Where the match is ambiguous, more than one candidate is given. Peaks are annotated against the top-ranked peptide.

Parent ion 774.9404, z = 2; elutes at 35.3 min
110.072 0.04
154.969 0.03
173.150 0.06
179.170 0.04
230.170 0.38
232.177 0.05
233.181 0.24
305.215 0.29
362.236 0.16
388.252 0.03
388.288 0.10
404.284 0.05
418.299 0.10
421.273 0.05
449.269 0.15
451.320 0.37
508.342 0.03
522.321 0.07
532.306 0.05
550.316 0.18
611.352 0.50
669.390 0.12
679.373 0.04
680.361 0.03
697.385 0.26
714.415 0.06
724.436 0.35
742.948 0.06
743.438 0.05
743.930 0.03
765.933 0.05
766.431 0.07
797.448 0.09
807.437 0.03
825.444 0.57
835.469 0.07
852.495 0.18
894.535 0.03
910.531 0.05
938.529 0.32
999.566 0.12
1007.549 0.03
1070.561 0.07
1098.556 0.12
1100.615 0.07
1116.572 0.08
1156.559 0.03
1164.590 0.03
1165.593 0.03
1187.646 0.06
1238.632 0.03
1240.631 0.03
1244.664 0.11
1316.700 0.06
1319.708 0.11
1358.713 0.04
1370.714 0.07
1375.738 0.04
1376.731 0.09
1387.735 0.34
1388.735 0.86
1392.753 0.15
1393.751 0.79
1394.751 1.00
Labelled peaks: [(451.320, "y1"), (611.352, "y2"), (724.436, "y3"), (852.495, "y4"), (999.566, "y5"), (1100.615, "y6"), (1187.646, "y7"), (362.236, "b1"), (449.269, "b2"), (550.316, "b3"), (697.385, "b4"), (825.444, "b5"), (938.529, "b6"), (1098.556, "b7"), (835.469, "y4-NH3"), (532.306, "b3-H2O"), (679.373, "b4-H2O"), (807.437, "b5-H2O"), (421.273, "a2"), (522.321, "a3"), (669.390, "a4"), (797.448, "a5"), (910.531, "a6"), (1070.561, "a7"), (765.933, "parent-H2O^2"), (766.431, "parent-NH3^2"), (305.215, "whole tag")]
Ranking:
#1 (tmtpro)-GSTFQLC(cam)K(tmtpro) 99%
Modified residues: a TMTpro tag on the N-terminus, carbamidomethylation on C7 and a TMTpro tag on K8; Theoretical neutral mass: 1547.8627 Da; Residues the ladder does not order: none

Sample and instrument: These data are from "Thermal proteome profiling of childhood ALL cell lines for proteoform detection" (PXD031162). The sample derives from Homo sapiens. Protease used: trypsin. Fragmentation was carried out by HCD, with Q Exactive HF as the instrument.